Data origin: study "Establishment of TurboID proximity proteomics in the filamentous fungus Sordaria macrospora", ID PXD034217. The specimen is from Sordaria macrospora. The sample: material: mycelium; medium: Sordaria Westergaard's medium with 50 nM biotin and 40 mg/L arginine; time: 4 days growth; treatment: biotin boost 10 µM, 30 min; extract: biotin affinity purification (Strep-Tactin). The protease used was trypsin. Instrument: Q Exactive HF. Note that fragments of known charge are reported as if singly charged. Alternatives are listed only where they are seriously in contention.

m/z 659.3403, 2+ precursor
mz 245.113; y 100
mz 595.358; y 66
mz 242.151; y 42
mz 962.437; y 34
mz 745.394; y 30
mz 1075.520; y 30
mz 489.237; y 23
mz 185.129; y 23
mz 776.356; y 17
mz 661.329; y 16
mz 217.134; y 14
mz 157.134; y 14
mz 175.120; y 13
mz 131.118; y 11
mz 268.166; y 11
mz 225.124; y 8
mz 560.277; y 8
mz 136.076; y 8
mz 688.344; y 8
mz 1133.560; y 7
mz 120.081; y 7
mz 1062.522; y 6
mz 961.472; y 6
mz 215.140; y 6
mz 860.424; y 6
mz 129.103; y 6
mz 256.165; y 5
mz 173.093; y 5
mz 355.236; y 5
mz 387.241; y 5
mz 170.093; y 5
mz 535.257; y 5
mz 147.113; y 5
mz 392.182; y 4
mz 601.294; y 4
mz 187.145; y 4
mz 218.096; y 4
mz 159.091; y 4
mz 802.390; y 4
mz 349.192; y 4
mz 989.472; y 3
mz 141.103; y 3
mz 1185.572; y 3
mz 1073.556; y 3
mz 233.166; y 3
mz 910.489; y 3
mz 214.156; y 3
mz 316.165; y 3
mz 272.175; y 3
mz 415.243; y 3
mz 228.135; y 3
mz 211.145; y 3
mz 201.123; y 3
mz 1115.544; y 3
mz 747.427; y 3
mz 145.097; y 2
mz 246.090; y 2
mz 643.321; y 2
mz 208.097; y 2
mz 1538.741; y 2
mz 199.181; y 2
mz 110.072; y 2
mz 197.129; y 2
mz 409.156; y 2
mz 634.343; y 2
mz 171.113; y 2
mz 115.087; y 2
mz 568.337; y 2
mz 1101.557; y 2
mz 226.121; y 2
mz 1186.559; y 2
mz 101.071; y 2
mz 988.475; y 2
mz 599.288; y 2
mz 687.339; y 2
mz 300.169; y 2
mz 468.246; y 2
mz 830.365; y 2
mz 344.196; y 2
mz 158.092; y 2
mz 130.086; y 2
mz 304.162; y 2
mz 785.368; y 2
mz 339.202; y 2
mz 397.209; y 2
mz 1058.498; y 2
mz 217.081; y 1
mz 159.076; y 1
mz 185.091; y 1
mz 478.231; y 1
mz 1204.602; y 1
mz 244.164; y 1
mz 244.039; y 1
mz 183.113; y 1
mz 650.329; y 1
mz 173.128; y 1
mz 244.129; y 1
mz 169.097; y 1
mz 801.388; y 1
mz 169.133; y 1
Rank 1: LAATTDPLGEAMK
Chance of being right: 99%
Modified residues: none
Precursor error: +1.1 ppm
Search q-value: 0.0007
Source protein: NMDA receptor-regulated protein 1 (SMACR_03026, A0A8S8ZTY5)
Residues: 641-653
Species: Sordaria macrospora
Fragment ions: 745.394: y7; 185.129: b2; 157.134: a2; 1133.560: y11; 1062.522: y10; 961.472: y9; 860.424: y8; 129.103: y1-18; 256.165: b3; 535.257: y5; 147.113: y1; 349.192: y3; 316.165: y6-17^2; 1115.544: y11-18; 130.086: y1-17; 339.202: b4-18; 478.231: y4; 1204.602: y12; 650.329: precursor-18^2